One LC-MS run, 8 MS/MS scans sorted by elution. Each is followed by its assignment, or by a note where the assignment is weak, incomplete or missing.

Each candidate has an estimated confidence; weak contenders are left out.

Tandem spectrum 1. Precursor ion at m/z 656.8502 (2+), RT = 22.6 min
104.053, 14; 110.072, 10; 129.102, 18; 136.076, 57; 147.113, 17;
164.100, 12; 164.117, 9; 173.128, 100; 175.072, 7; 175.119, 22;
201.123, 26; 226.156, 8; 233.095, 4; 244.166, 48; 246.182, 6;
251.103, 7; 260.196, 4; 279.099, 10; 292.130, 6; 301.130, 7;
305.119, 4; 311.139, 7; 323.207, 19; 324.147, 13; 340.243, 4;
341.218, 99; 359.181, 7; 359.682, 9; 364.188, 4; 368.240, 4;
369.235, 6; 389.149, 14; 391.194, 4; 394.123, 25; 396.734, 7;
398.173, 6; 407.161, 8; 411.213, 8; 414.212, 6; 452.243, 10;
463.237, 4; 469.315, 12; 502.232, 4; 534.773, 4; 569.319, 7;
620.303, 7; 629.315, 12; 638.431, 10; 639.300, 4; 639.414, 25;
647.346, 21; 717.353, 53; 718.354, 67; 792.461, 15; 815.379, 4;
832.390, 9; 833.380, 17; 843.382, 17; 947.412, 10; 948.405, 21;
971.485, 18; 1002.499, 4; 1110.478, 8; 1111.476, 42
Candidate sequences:
  SSMTLHWKPPK at M+1 [99%]
Mods: none | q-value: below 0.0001
Explained peaks: {"M immonium": 104.053, "H immonium": 110.072, "y1-H2O": 129.102, "y1": 147.113, "b2": 175.072, "y2-H2O": 226.156, "y2": 244.166, "y3-H2O": 323.207, "y3": 341.218, "b4-H2O": 389.149, "y6^2": 396.734, "b4": 407.161, "int(HWK)": 452.243, "y4": 469.315, "b5-H2O": 502.232, "b9^2": 534.773, "y9^2": 569.319, "b6-H2O": 639.300, "prec-H2O^2": 647.346, "y6": 792.461, "b7": 843.382, "b8": 971.485}

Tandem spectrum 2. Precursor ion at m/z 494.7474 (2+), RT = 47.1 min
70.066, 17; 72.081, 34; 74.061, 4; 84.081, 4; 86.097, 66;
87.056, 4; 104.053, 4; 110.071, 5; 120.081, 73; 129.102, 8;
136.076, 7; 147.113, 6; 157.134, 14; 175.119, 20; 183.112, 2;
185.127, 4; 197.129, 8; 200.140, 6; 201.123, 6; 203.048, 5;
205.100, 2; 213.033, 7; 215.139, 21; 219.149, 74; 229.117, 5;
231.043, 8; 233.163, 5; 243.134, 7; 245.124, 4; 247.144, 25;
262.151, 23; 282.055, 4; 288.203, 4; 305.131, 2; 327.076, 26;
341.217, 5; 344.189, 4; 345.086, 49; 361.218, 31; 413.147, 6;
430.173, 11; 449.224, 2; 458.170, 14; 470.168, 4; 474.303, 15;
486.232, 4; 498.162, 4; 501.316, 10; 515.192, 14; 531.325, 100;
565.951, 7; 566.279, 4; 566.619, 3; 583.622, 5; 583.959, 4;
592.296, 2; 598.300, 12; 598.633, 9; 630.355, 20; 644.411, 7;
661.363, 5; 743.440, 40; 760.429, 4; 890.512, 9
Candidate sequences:
  C[Pyro-carbamidomethyl]SNLGLVSR [75%]
Explained peaks: {"V immonium": 72.081, "L/I immonium": 86.097, "N immonium": 87.056, "y1": 175.119, "a2": 203.048, "b2-H2O": 213.033, "b2": 231.043, "y2-NH3": 245.124, "y2": 262.151, "b3-H2O": 327.076, "y3-NH3": 344.189, "b3": 345.086, "y3": 361.218, "a4": 430.173, "b4": 458.170, "y4": 474.303, "prec-NH3^2": 486.232, "b5-NH3": 498.162, "b5": 515.192, "y5": 531.325, "y6": 644.411}

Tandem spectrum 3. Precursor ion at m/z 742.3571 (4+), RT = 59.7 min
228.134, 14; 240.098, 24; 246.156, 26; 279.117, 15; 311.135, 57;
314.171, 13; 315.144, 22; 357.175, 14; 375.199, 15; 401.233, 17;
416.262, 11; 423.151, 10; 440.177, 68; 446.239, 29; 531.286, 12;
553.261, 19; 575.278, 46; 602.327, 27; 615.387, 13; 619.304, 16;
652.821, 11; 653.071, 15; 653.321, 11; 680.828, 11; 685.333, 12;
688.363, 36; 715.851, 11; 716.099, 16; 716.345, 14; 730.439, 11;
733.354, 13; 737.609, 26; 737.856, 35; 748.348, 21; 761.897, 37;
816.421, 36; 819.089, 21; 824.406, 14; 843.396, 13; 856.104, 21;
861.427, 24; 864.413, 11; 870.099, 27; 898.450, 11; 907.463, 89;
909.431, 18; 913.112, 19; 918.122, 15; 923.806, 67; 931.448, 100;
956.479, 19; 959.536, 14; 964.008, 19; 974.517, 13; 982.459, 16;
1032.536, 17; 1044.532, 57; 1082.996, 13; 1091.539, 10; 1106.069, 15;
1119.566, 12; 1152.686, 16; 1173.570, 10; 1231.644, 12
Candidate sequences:
  NLEHDLDN[Deamidated]IREQVEEEAEAKADIQR at M+1 [30%]
  NLEHDLDNIREQ[Deamidated]VEEEAEAKADIQR at M+1 [10%]
  NLEHDLDNIREQVEEEAEAKADIQR at M+2 [10%]
The 1 Da shift has two readings: isotope or deamidation.
Explained peaks (top candidate): {"b2": 228.134, "b3": 357.175, "y7^2": 401.233, "y3": 416.262, "y4": 531.286, "y5": 602.327, "y22^4": 653.071, "y22^4 isotope": 653.321, "prec-H2O^4": 737.609, "prec-NH3^4": 737.856, "y15-NH3^2": 864.413, "b18^2": 1082.996}

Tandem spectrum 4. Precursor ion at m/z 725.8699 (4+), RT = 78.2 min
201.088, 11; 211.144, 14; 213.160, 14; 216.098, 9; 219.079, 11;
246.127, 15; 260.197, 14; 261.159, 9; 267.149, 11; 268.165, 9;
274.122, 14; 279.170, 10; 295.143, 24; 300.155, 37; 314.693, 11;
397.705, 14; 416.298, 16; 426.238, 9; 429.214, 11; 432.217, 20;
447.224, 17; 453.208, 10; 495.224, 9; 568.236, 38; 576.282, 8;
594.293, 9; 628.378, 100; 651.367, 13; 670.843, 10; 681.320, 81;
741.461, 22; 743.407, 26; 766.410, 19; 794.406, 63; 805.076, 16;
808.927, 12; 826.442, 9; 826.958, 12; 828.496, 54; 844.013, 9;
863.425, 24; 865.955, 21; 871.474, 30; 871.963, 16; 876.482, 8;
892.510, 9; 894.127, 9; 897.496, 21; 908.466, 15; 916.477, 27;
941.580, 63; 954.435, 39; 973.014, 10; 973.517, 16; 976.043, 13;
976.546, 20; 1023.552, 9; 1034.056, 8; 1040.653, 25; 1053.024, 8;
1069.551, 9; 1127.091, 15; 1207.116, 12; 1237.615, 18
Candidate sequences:
  HSEVDLLC[Carbamidomethyl]LTNMGDC[Carbamidomethyl]LVLSIPDLKR at M+2 [99%]
Mods: carbamidomethylation on C8 and carbamidomethylation on C15 | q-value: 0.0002
Explained peaks: {"int(IP)": 211.144, "int(LV)": 213.160, "int(TN)": 216.098, "int(LC[Carbamidomethyl]-CO)": 246.127, "int(LC[Carbamidomethyl])": 274.122, "y5^2": 314.693, "b7^2": 397.705, "y3": 416.298, "b4": 453.208, "b5": 568.236, "y5": 628.378, "b6": 681.320, "y6": 741.461, "y13^2": 743.407, "a7": 766.410, "b7": 794.406, "y14^2": 808.927, "y7": 828.496, "y15^2": 865.955, "y16^2": 916.477, "y8": 941.580, "b8": 954.435, "y17^2": 973.014, "y17^2 isotope": 973.517, "y9": 1040.653, "y18^2": 1053.024}

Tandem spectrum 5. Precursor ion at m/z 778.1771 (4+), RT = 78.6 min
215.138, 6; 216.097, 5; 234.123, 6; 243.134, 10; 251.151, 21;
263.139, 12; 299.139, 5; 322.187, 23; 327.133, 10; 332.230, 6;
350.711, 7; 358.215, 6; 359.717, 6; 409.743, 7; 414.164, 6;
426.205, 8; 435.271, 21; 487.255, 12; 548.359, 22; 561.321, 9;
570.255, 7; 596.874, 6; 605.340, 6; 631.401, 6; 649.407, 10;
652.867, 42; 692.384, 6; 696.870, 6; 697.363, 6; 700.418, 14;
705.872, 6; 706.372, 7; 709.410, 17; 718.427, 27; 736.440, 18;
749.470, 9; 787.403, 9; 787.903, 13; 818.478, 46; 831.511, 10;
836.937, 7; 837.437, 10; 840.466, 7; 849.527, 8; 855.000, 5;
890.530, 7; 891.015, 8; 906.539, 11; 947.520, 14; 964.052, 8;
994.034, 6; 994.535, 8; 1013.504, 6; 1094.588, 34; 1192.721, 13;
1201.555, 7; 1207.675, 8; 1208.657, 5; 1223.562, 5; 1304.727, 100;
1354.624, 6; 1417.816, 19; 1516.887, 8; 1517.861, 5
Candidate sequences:
  IHALITSIGNTGSYYVLPIFEPFLEGKK at M+2 [98%]
Mods: none | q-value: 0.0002
Explained peaks: {"int(IT)": 215.138, "int(NT)": 216.097, "int(LE)": 243.134, "b2": 251.151, "int(YV)": 263.139, "int(YY-CO)": 299.139, "b3": 322.187, "int(YY)": 327.133, "y3": 332.230, "int(PIF)": 358.215, "b7-H2O^2": 359.717, "y7^2": 409.743, "int(SYY)": 414.164, "int(YYV)": 426.205, "b4": 435.271, "int(PIFE)": 487.255, "b5": 548.359, "b11^2": 561.321, "b6-H2O": 631.401, "b6": 649.407, "y11^2": 652.867, "b14-H2O^2": 705.872, "b14-NH3^2": 706.372, "y12^2": 709.410, "b7-H2O": 718.427, "b7": 736.440, "b15-H2O^2": 787.403, "b15-NH3^2": 787.903, "y7": 818.478, "b8-H2O": 831.511, "b16-H2O^2": 836.937, "b16-NH3^2": 837.437, "y14^2": 840.466, "b8": 849.527, "b9": 906.539, "y8": 947.520, "y17^2": 994.034, "y17^2 isotope": 994.535, "y9": 1094.588, "y10": 1207.675, "y11": 1304.727, "y12": 1417.816, "y13": 1516.887}

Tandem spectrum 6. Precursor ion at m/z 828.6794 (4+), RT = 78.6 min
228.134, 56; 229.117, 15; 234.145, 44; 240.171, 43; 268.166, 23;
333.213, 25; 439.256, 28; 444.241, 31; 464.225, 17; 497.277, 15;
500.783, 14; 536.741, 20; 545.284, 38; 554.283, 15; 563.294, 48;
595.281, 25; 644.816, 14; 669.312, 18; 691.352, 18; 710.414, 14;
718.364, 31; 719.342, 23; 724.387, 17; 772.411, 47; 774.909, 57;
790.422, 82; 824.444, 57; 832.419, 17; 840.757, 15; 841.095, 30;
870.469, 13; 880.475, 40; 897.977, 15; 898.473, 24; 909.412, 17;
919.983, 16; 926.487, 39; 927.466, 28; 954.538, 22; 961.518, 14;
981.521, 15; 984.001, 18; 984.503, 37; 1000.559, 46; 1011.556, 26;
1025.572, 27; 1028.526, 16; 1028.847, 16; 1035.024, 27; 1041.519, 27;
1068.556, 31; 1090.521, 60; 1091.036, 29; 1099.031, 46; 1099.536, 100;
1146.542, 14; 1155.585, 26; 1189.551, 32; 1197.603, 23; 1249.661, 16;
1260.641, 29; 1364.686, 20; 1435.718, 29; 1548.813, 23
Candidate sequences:
  LNPQHTVPLLDDDGFVLADSHAIMTYLVSK at M+2 [99%]
Mods: none | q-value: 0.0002
Explained peaks: {"b2": 228.134, "int(LD)": 229.117, "y2": 234.145, "y3": 333.213, "int(PLLD)": 439.256, "b8^2": 444.241, "int(PQHT)": 464.225, "b9^2": 500.783, "int(PLLDD)": 554.283, "int(PQHTV)": 563.294, "int(PLLDDD)": 669.312, "b6": 691.352, "y6": 710.414, "y13^2": 718.364, "b7-H2O": 772.411, "y14^2": 774.909, "b7": 790.422, "y15^2": 824.444, "y23^3": 840.757, "y23^3 isotope": 841.095, "y16^2": 897.977, "y16^2 isotope": 898.473, "y17^2": 926.487, "y8": 954.538, "y18^2": 984.001, "y18^2 isotope": 984.503, "b9": 1000.559, "y9": 1025.572, "y19^2": 1041.519, "y20-NH3^2": 1090.521, "y20^2": 1099.031, "y20^2 isotope": 1099.536, "y11": 1249.661, "y23^2": 1260.641, "y12": 1364.686, "y13": 1435.718, "y14": 1548.813}

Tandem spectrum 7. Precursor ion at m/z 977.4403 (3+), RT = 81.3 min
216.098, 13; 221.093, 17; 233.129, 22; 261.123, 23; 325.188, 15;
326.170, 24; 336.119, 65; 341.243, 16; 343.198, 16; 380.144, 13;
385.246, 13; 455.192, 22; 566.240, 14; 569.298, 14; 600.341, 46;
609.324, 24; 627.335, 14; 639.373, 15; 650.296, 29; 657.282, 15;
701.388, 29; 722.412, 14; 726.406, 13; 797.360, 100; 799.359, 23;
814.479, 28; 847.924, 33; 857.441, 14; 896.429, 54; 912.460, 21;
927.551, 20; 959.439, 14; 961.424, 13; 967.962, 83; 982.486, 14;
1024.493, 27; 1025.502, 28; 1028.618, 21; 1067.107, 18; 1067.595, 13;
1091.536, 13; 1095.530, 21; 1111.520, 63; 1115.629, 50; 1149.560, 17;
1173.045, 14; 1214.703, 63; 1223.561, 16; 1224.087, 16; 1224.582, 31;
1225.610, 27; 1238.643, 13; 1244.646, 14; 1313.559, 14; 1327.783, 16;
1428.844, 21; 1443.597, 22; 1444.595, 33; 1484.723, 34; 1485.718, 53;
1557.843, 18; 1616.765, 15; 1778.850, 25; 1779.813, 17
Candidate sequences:
  YGDFTYDAIHEMPYLSQVFNETMR at M+3 [90%]
Mods: none | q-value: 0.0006
Explained peaks: {"b2": 221.093, "b3": 336.119, "int(TYD)": 380.144, "y5": 650.296, "y6": 797.360, "y7": 896.429, "y8": 1024.493, "y8 isotope": 1025.502, "y9": 1111.520, "b12": 1443.597, "b12 isotope": 1444.595, "y12": 1484.723, "y12 isotope": 1485.718}

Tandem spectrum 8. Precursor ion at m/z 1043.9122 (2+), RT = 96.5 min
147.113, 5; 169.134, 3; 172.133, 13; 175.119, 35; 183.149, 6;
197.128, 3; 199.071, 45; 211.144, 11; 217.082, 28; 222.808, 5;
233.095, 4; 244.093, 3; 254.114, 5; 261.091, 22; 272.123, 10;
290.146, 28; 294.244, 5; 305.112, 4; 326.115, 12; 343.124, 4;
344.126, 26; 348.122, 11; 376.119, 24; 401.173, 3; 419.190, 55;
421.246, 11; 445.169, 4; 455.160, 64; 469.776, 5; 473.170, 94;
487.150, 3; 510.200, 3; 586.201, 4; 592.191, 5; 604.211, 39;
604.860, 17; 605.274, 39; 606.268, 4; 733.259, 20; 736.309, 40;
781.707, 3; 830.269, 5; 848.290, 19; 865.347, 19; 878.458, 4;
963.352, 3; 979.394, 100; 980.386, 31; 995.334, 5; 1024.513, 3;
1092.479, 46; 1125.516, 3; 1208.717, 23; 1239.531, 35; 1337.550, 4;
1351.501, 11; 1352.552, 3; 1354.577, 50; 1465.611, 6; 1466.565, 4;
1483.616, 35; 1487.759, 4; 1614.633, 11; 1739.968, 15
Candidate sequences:
  C[Pyro-carbamidomethyl]LSEMEDFINEMWEDR [70%]
Explained peaks: {"y1": 175.119, "int(SE-H2O)": 199.071, "int(SE)": 217.082, "int(EM-CO)": 233.095, "int(NE)": 244.093, "int(EM)": 261.091, "y2": 290.146, "b3-H2O": 326.115, "b3": 344.126, "int(SEM)": 348.122, "int(MED)": 376.119, "y3-H2O": 401.173, "y3": 419.190, "b4-H2O": 455.160, "b4": 473.170, "b5-H2O": 586.201, "b5": 604.211, "y4": 605.274, "b6": 733.259, "y5": 736.309, "b7-H2O": 830.269, "b7": 848.290, "y6": 865.347, "y7": 979.394, "b8": 995.334, "y8": 1092.479, "y9": 1239.531, "y10-NH3": 1337.550, "b11": 1351.501, "y10": 1354.577, "y11-H2O": 1465.611, "y11-NH3": 1466.565, "y11": 1483.616, "y12": 1614.633}

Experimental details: The sample material stems from Psylliodes chrysocephalus. Experimental condition: material: whole body, adult females (pool of 4). Digest: trypsin. Peptides were fragmented with HCD and the spectra were recorded on Q Exactive.